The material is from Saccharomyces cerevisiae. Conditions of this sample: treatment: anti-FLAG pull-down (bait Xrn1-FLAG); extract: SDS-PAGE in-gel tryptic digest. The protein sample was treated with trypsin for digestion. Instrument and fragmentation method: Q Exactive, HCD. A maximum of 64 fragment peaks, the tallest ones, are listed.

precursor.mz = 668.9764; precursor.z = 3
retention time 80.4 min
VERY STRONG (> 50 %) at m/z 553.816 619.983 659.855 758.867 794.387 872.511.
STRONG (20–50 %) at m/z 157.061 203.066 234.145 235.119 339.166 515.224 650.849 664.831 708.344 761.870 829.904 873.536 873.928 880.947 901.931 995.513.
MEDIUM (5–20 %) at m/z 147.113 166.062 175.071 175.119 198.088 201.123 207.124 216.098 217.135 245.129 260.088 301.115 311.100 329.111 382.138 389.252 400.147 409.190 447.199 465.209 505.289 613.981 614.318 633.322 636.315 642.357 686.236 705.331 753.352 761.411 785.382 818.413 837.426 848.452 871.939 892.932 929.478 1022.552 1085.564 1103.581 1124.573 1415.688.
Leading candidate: SDGSAATSGFEFSKEDTLR [99%]
Modified residues: none | Elemental formula: C84H129N23O34 | Share of listed intensity explained: 38% | Bonds covered: 15 of 18 | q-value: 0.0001 | From protein: 26S proteasome regulatory subunit RPN1 (RPN1, P38764) | Protein positions: 184-202 | Neutral mass: 2003.907 Da
Matched peaks: [(175.119, "y1"), (389.252, "y3"), (633.322, "y5"), (761.411, "y6"), (848.452, "y7"), (995.513, "y8"), (1124.573, "y9"), (636.315, "y10^2+"), (664.831, "y11^2+"), (1415.688, "y12"), (708.344, "y12^2+"), (758.867, "y13^2+"), (794.387, "y14^2+"), (829.904, "y15^2+"), (901.931, "y17^2+"), (203.066, "b2"), (260.088, "b3"), (785.382, "y14-H2O^2+"), (892.932, "y17-H2O^2+"), (329.111, "b4-H2O"), (400.147, "b5-H2O"), (175.071, "a2"), (198.088, "internal GSA-H2O"), (216.098, "internal GSA")]